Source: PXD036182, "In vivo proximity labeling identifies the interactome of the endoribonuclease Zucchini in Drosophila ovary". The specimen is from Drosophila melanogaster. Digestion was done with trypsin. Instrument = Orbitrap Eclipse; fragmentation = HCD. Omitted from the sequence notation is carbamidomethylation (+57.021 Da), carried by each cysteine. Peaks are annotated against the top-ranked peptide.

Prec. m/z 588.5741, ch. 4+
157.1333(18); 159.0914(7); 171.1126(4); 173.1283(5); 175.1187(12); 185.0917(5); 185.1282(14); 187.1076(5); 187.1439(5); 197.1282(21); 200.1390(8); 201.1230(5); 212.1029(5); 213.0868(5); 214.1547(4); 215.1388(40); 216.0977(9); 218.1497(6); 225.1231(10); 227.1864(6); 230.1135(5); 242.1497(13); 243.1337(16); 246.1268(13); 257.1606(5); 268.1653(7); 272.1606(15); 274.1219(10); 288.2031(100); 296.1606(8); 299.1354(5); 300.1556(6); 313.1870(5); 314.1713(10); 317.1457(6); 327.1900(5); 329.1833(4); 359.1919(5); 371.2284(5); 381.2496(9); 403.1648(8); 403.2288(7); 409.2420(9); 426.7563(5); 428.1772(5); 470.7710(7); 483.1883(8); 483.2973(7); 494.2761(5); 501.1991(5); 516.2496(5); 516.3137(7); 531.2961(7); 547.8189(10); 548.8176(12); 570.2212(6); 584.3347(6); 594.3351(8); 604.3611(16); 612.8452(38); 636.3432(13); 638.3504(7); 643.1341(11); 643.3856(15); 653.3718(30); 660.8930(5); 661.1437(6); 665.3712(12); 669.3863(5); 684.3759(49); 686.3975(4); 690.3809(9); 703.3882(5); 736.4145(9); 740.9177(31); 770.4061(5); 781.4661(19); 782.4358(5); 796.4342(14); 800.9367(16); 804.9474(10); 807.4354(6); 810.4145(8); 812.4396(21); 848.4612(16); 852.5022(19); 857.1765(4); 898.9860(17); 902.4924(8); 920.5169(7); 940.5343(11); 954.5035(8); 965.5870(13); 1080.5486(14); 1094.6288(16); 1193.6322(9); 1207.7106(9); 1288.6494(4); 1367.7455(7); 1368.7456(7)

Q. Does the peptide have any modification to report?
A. Nope.

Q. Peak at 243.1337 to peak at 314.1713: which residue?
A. It works out to 71.0376, which fits alanine (A) (residue mass 71.0371).

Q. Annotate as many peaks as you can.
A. 175.1187 -> y(1), 288.2031 -> y(2), 403.2288 -> y(3), 516.3137 -> y(4), 653.3718 -> y(5), 327.1900 -> y(5)²⁺, 781.4661 -> y(6), 852.5022 -> y(7), 426.7563 -> y(7)²⁺, 965.5870 -> y(8), 483.2973 -> y(8)²⁺, 1094.6288 -> y(9), 547.8189 -> y(9)²⁺, 1207.7106 -> y(10), 604.3611 -> y(10)²⁺, 1367.7455 -> y(11), 684.3759 -> y(11)²⁺, 740.9177 -> y(12)²⁺, 494.2761 -> y(12)³⁺, 804.9474 -> y(13)²⁺, 848.4612 -> y(14)²⁺, 898.9860 -> y(15)²⁺, 243.1337 -> b(2), 314.1713 -> b(3), 636.3432 -> y(5)-NH3, 796.4342 -> y(13)-NH3²⁺, 954.5035 -> y(16)-NH3²⁺, 225.1231 -> b(2)-H2O, 296.1606 -> b(3)-H2O, 409.2420 -> b(4)-H2O, 638.3504 -> b(6)-H2O, 215.1388 -> a(2), 157.1333 -> int. LA-CO, 185.1282 -> int. LA, 200.1390 -> int. AK, 212.1029 -> int. QT-H2O, 214.1547 -> int. LQ-CO, 216.0977 -> int. SQ, 230.1135 -> int. QT, 242.1497 -> int. LQ, 246.1268 -> int. IC-CO, 274.1219 -> int. IC, 299.1354 -> int. QTS-H2O, 313.1870 -> int. ALQ, 317.1457 -> int. QTS, 329.1833 -> int. SQI, 403.1648 -> int. CIE, 516.2496 -> int. ICIE, 1368.7456 -> y(11)+i

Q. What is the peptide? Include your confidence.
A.
1. ELALQTSQICIELAKHLDIR (0.99)

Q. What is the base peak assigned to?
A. The peak at m/z 288.2031 is assigned to y(2), which represents the last 2 residues (IR), charge 1+.

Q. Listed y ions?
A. y1, y2, y3, y4, y5, y6, y7, y8, y9, y10, y11, y12, y13, y14 and y15.